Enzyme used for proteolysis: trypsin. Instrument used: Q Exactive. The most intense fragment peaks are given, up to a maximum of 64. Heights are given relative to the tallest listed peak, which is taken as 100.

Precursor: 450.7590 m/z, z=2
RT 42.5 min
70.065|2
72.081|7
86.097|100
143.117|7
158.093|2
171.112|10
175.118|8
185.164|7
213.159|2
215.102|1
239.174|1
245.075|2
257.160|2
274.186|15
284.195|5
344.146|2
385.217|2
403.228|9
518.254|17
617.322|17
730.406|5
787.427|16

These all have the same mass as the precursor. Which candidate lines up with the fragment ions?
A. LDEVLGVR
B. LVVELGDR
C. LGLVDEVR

Candidate C. Count the b and y ions that match: 3 for A, 3 for B and 9 for C.

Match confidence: 0.99
Fragment assignments: immonium L/I 86.097 | y5 617.322 | y4 518.254 | y7 787.427 | y2 274.186 | b2 171.112 | y3 403.228 | y1 175.118 | a2 143.117 | immonium V 72.081 | LV-CO internal 185.164 | y6 730.406 | b3 284.195 | y2-NH3 257.160 | VDE internal 344.146 | y1-NH3 158.093 | DE internal 245.075 | LV internal 213.159 | y3-H2O 385.217 | VD internal 215.102